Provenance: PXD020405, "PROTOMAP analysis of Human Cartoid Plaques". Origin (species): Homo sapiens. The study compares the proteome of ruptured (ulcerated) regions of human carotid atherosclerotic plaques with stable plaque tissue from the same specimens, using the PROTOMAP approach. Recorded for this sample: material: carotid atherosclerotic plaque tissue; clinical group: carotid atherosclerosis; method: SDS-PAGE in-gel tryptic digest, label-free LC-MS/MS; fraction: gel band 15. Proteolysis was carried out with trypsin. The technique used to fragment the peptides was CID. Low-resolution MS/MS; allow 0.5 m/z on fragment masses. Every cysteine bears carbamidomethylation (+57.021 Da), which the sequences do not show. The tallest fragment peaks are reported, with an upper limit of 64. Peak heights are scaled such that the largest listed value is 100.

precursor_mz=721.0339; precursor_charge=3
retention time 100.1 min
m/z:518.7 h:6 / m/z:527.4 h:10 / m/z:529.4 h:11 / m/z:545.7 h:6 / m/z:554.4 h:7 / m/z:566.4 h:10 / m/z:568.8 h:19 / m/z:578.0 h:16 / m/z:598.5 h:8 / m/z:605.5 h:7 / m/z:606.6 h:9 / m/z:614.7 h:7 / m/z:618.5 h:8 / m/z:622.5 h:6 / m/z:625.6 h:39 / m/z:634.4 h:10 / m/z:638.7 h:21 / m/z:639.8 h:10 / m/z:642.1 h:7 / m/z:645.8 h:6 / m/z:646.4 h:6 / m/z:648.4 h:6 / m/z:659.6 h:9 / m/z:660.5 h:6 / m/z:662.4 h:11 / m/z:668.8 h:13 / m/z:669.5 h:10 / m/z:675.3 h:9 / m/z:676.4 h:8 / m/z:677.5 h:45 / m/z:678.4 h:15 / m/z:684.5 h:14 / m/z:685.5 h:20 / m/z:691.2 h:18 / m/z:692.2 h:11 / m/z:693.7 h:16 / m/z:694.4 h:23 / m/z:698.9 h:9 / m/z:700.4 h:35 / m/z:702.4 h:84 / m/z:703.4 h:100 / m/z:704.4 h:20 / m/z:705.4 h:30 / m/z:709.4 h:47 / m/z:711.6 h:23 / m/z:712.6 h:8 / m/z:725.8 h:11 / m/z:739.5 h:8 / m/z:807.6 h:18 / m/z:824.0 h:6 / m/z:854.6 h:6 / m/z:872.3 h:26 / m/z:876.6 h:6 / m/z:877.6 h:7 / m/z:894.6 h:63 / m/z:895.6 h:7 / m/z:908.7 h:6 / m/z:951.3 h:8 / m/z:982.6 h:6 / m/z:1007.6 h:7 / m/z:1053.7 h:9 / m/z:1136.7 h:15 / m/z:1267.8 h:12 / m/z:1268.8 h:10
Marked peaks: nothing assigned
ID: no reliable match
Neutral mass: 2160.080 Da